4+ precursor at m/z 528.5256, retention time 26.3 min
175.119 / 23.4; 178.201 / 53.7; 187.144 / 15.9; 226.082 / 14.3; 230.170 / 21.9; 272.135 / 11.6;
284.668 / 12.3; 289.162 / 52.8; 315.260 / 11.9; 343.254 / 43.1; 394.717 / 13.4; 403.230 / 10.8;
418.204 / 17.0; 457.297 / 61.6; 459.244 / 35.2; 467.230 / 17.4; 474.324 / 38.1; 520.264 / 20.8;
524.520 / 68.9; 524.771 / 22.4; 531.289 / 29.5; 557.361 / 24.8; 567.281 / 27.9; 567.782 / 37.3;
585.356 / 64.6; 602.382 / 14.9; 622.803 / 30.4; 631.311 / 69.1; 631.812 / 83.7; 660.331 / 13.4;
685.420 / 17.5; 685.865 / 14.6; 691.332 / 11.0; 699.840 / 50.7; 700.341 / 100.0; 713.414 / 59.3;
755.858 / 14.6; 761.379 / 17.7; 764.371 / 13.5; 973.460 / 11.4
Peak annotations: y1 +R 175.119, y2 +N 289.162, y3 +E 418.204, y4 +L 531.289, y5 +E 660.331, y6 +T 761.379, y7 2+ +R 459.244, y9 2+ +TD 567.281, y10 2+ +Q 631.311, y11 2+ +H 699.840, b1 +[TMT6plex]-L 343.254, b2 +N 457.297, b3 +Q 585.356, b4 +Q 713.414, y2-NH3 272.135, y10-NH3 2+ 622.803, y11-NH3 2+ 691.332, a1 315.260, a3 557.361, a4 685.420, intact tag 230.170, y9 2+ iso1 567.782, y10 2+ iso1 631.812
Candidate peptides:
1) [TMT6plex]-LNQQHQTDRTELENR (prob. 99%)
Modifications: a TMT 6/10/11-plex tag on the N-terminus
Molecular formula: C83[13C]4H144N29[15N]O31
Precursor error: +0.7 ppm
Intensity explained: 64%
Bond coverage: 13 of 14
Protein: Microtubule-associated tumor suppressor 1 homolog (Mtus1, Q5HZI1)
Location: 932-946
Neutral mass: 2110.073 Da
Residues the ladder does not order: T7-D8

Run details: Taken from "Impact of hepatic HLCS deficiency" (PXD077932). The sample under study is from Mus musculus. Sample details: run type: fraction series; material: liver; genotype: Hlcs floxed; time: 24 h fasted; tmt mix: eGFP-injected control and iCre-injected Hlcs liver knockout; fraction: 24. Cleaved with trypsin. Peptides were fragmented with HCD and the spectra were recorded on Orbitrap Fusion Lumos.